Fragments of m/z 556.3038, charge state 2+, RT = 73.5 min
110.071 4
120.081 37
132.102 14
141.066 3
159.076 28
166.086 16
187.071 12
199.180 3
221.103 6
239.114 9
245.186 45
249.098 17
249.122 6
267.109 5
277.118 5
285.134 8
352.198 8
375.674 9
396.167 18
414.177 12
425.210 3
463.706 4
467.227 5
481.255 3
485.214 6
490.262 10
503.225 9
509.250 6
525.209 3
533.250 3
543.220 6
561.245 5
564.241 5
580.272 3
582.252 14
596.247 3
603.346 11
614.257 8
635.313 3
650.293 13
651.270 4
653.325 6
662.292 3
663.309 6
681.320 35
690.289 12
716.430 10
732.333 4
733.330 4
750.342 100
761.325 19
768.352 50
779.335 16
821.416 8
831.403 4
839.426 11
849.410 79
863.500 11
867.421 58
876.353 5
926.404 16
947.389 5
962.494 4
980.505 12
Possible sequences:
1. THLDDVSVLL: very strong
Explained intensity: 55% | Taxon: Homo sapiens
Assigned peaks:
| m/z | ion |
|---|---|
| 110.071 | imm. H |
| 132.102 | y1 |
| 221.103 | b2-H2O |
| 239.114 | b2 |
| 245.186 | y2 |
| 352.198 | b3 |
| 375.674 | b7-H2O 2+ |
| 425.210 | b8-H2O 2+ |
| 467.227 | b4 |
| 564.241 | b5-H2O |
| 582.252 | b5 |
| 653.325 | a6 |
| 663.309 | b6-H2O |
| 681.320 | b6 |
| 750.342 | b7-H2O |
| 768.352 | b7 |
| 839.426 | a8 |
| 849.410 | b8-H2O |
| 867.421 | b8 |
| 962.494 | b9-H2O |
| 980.505 | b9 |
Another precursor seems to contribute: DAFEFHEAF, charge 2, m/z 556.74; its peaks: y1 166.086, b2 187.071, y4 503.225, y5 650.293, y6 779.335, b7 876.353, y7 926.404, b8 947.389

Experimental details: The sample is from Homo sapiens. Experimental condition: extract: HLA-I bound peptides (immunoprecipitation). The spectra come from peptides that were not subjected to protease digestion. Fragmentation by HCD; spectra measured on Orbitrap Fusion Lumos.